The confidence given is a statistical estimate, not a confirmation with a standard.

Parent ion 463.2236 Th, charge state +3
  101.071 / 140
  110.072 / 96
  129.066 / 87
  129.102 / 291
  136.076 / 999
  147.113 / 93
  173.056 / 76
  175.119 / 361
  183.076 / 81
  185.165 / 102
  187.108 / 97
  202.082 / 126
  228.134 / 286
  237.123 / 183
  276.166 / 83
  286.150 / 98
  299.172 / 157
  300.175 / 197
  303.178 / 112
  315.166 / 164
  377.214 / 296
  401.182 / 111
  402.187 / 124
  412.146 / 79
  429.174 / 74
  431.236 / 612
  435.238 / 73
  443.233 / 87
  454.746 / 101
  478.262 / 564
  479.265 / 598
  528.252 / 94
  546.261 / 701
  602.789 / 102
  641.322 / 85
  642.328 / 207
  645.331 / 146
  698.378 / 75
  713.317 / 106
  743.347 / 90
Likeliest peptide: NSLQQGDVDGAQR
Confidence: 99%
Lower-ranked matches: none
Mods: none
Molecular formula: C54H90N20O23
Monoisotopic mass: 1386.6488 Da
Mass error: +0.1 ppm
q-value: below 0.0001
Protein match: Proline-rich transmembrane protein 2 (Prrt2, E9PUL5)
Protein positions: 302-314
Species: Mus musculus
Measured neutral mass: 1386.649 Da
Assignments: y5 = 546.26; y4 = 431.24; y1 = 175.12; b3 = 315.17; y6 = 645.33; Q immonium = 101.07; b2 = 202.08; y2 = 303.18; y2-NH3 = 286.15; y5-H2O = 528.25; int(QQGD) = 429.17

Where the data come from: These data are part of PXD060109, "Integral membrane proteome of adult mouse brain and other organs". The analysed material came from Mus musculus. The protease here was trypsin.